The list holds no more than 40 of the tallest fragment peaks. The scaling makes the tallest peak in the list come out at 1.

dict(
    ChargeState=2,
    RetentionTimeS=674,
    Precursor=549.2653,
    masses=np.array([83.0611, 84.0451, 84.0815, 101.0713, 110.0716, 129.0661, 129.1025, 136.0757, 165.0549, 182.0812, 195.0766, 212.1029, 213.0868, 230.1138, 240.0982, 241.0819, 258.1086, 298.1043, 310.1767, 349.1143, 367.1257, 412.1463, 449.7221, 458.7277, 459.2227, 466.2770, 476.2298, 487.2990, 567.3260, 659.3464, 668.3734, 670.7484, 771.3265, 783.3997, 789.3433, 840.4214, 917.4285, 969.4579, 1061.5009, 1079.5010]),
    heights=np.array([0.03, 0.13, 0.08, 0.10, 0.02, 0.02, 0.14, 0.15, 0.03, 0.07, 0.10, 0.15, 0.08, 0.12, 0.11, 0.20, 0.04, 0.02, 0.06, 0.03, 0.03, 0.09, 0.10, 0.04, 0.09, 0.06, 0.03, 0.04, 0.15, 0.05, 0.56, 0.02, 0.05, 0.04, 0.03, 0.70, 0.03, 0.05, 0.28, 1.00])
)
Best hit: QEGDTTRKY
Reliability: 99%
Next best: none close
Mods: none | Calculated monoisotopic mass: 1096.5149 Da | Precursor error: +1.0 ppm | Cleavages seen: 8 of 8 | Protein match: Nuclear receptor coactivator 2 (NCOA2, Q15596) | Taxon: Homo sapiens | Observed mass: 1096.516 Da | Residues whose order the peaks leave open: none
Matched peaks: 182.0812 (y1+) | 310.1767 (y2+) | 466.2770 (y3+) | 567.3260 (y4+) | 668.3734 (y5+) | 783.3997 (y6+) | 840.4214 (y7+) | 969.4579 (y8+) | 258.1086 (b2+) | 458.7277 (b8++) | 476.2298 (y8-H2O++) | 240.0982 (b2-H2O+) | 241.0819 (b2-NH3+) | 298.1043 (b3-NH3+) | 412.1463 (b4-H2O+) | 771.3265 (b7-NH3+) | 449.7221 (b8-H2O++) | 101.0713 (a1+) | 230.1138 (a2+) | 487.2990 (internal-TTRK) | 84.0451 (imm(E-H2O)) | 84.0815 (imm(K-NH3)) | 136.0757 (imm(Y))

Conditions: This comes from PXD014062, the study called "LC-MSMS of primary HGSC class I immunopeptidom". Sample: Homo sapiens. Sample conditions: material: ovarian tumor tissue; clinical group: high-grade serous ovarian carcinoma; extract: MHC class I immunoprecipitated peptides (W6/32). Which protease was used? None; the peptides were measured undigested. The data come from Q Exactive HF.